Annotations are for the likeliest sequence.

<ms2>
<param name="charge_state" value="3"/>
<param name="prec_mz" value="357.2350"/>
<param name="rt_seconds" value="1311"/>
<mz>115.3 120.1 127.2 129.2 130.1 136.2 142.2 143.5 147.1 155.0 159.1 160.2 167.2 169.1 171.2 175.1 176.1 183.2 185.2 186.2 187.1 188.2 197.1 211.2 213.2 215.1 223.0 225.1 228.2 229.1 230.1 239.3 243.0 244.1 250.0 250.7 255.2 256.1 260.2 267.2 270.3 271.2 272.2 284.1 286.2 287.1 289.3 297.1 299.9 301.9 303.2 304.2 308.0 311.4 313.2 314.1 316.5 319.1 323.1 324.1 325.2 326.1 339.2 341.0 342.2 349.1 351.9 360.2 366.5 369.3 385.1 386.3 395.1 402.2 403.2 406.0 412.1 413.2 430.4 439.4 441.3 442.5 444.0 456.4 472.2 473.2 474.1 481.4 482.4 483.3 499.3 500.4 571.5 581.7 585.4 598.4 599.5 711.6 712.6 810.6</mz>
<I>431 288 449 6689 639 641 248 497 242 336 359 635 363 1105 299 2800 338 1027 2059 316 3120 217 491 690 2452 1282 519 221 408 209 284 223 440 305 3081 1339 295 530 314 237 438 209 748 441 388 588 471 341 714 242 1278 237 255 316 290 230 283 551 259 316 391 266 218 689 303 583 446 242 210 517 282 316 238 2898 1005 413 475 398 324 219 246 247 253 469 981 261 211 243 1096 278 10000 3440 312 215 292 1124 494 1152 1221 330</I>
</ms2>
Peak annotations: 175.1: y1; 250.0: y4²⁺; 260.2: b2; 303.2: y2; 402.2: y3; 403.2: y3 M+1; 472.2: b4; 473.2: b4 M+1; 499.3: y4; 500.4: y4 M+1; 598.4: y5; 599.5: y5 M+1; 711.6: y6
First choice: MKVLVPVKR
Estimated confidence: 99%
Molecular formula: C49H92N14O10S
Theoretical neutral mass: 1068.6842 Da
Share of listed intensity explained: 37%
Cleavages seen: 7 of 8
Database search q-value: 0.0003

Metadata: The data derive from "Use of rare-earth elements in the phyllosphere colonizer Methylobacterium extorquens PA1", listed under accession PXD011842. The sample was obtained from Methylorubrum extorquens PA1. The sample: strain: PA1; material: bacterial cells. Digestion was done with trypsin. Acquisition: HCD on Orbitrap Fusion. Low-resolution MS/MS; allow 0.5 m/z on fragment masses.